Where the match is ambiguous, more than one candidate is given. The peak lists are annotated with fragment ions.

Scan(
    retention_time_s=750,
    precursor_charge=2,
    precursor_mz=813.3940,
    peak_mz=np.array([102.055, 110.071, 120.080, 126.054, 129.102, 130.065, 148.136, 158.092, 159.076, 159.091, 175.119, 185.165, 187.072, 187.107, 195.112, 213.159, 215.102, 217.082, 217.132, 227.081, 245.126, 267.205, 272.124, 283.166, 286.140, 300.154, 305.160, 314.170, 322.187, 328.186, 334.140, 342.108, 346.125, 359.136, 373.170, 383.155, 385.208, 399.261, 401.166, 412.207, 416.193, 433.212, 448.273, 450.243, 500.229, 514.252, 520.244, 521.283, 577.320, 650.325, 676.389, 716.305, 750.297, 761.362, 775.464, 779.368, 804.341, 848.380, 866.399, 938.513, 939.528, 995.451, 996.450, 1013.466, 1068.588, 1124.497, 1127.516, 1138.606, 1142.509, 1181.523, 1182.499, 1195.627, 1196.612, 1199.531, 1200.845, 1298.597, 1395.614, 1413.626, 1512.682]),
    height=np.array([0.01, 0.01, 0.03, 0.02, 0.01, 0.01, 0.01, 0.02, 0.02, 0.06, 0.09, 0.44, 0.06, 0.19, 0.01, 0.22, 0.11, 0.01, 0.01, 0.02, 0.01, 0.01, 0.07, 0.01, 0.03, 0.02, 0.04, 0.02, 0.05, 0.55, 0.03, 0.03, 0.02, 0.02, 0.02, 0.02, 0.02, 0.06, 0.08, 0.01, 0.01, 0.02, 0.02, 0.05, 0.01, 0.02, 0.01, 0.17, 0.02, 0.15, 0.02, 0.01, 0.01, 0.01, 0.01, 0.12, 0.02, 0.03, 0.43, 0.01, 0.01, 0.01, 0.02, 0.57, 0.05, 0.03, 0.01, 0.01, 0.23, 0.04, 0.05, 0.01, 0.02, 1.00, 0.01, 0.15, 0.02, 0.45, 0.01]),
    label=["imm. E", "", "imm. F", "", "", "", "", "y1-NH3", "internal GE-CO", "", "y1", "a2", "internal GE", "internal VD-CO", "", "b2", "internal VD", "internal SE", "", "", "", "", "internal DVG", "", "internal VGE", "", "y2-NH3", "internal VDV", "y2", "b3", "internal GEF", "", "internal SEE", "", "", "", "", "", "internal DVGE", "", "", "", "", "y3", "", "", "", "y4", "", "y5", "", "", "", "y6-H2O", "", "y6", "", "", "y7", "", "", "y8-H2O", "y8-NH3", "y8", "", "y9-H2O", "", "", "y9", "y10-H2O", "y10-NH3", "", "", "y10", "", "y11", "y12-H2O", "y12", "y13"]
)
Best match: LVDVGEFSEEAQFR (almost certain, 99%)
Modified residues: none
Formula: C72H108N18O25
Theoretical neutral mass: 1624.7733 Da
Mass error: +0.1 ppm
Explained intensity: 88%
Bond coverage: 13 of 13
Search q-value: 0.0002
Residues whose order the peaks leave open: none

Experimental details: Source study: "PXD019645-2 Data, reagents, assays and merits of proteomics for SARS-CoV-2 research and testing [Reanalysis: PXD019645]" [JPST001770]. Enzymatic digestion was performed using trypsin. Data were collected on Orbitrap Fusion Lumos.